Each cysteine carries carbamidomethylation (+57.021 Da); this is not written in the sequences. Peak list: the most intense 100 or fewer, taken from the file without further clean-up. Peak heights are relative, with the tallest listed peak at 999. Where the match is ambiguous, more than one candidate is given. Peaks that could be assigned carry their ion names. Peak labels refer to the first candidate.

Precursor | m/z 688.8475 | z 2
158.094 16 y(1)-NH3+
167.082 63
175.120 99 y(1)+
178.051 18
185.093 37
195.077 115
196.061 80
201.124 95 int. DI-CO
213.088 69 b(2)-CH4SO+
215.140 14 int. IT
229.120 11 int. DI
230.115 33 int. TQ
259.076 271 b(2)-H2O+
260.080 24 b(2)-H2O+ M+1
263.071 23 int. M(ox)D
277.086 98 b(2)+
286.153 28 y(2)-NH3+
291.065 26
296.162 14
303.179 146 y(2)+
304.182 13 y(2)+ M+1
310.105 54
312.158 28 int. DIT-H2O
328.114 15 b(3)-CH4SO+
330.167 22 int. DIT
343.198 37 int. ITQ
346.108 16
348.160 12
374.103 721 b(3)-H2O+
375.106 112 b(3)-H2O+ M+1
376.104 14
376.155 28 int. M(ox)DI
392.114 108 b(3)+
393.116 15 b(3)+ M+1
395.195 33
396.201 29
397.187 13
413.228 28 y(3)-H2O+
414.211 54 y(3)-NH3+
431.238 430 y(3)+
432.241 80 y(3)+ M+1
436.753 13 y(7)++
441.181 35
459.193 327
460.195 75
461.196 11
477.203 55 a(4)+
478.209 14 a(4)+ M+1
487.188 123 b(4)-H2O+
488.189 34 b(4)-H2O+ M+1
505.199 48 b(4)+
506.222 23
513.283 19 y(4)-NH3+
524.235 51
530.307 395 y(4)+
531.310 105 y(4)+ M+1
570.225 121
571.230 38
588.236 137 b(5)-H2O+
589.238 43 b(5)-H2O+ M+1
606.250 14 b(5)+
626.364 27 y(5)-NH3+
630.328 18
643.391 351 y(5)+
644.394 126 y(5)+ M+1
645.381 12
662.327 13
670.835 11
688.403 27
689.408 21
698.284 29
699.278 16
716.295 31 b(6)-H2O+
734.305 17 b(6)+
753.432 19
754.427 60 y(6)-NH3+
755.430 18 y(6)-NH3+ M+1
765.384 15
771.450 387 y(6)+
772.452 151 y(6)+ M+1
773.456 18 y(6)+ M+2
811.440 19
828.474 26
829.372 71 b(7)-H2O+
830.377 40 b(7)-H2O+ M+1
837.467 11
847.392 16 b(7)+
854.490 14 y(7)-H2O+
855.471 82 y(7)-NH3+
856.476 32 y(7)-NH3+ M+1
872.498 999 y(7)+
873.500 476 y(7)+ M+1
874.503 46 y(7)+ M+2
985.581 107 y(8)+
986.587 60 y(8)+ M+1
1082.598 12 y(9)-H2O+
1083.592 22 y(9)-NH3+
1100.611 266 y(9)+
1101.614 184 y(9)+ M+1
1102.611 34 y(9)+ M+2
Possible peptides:
  EM(ox)DITQLVQQR (0.99)
Calculated monoisotopic mass: 1375.6766 Da
Precursor mass error: +2.8 ppm
Share of listed intensity explained: 83%
Backbone bonds with an ion: 9 of 10
Protein: Bone morphogenetic protein 15 (BMP15, O95972)
Protein positions: 183-193
Species: Homo sapiens

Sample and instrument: The sample was sourced from Homo sapiens. Proteins were proteolysed with trypsin. Fragmentation used: HCD.